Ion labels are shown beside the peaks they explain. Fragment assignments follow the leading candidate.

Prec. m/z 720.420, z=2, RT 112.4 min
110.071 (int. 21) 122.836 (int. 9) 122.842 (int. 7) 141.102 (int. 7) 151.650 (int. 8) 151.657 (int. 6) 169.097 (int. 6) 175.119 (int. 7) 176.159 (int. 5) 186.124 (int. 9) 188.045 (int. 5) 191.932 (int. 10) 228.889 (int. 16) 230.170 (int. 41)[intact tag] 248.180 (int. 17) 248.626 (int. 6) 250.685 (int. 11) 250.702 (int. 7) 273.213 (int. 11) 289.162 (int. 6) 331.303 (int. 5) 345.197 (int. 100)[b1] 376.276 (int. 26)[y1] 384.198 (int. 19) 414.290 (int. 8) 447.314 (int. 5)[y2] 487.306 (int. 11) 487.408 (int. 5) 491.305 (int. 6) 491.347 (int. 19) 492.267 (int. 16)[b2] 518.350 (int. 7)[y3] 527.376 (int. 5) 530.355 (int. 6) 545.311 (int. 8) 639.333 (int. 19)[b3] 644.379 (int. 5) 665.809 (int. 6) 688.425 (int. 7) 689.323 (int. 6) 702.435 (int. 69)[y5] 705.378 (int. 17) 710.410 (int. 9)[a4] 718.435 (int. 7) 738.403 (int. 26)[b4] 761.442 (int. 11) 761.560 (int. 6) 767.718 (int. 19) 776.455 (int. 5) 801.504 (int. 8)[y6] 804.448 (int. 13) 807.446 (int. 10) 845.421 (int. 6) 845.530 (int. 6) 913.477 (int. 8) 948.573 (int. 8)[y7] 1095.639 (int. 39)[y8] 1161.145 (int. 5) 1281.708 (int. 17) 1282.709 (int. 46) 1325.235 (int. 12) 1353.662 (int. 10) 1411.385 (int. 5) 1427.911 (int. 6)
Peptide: [TMT6plex]-N[Deamidated]FFVPSAAK[TMT6plex]
Match confidence: very strong, 99%
Competing matches: none found
Formula: C63[13C]8H108N12[15N]2O17; Monoisotopic mass: 1438.8226 Da; Bonds covered: 7 of 8; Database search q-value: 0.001; Source protein: Beta-glucuronidase (uidA, A0A7Y7QF62); Species: Lacticaseibacillus rhamnosus; Observed mass: 1438.825 Da

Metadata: The biological material was derived from Lacticaseibacillus rhamnosus. Sample details: strain: BS-Pro-8 (KCTC 15876BP); material: bacterial vesicles (extracellular vesicles and cell-derived vesicles, pooled); method: TMT 6-plex, nano-LC C18, Orbitrap Exploris 480; tmt channels: extracellular vesicles and cell-derived vesicles. For digestion, trypsin was used. These are HCD spectra.